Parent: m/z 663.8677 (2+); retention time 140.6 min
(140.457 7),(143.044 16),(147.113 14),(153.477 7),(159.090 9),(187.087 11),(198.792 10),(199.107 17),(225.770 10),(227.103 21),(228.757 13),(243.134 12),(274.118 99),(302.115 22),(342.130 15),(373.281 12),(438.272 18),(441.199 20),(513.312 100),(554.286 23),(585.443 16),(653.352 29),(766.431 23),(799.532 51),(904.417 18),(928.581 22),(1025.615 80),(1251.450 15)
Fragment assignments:
mz,ion
147.11,y1+
159.09,imm. W
199.11,int PE-CO
227.10,int PE
274.12,a2+
302.12,b2+
342.13,int PED
373.28,y3+
441.20,int PEDV
513.31,y9++
554.29,int PEDVL
585.44,y5+
653.35,int PEDVLV
799.53,y7+
928.58,y8+
1025.62,y9+
Top candidate: DWPEDVLVLIK, near certain
Modified residues: none; Matched intensity: 78%; Cleavages seen: 6 of 10; Protein match: Pseudouridine synthase (B9G79_00715, A0A1Z3N3Y8); Species: Bdellovibrio bacteriovorus; Neutral mass: 1325.721 Da

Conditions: Protein cleavage by trypsin. Fragmentation: HCD.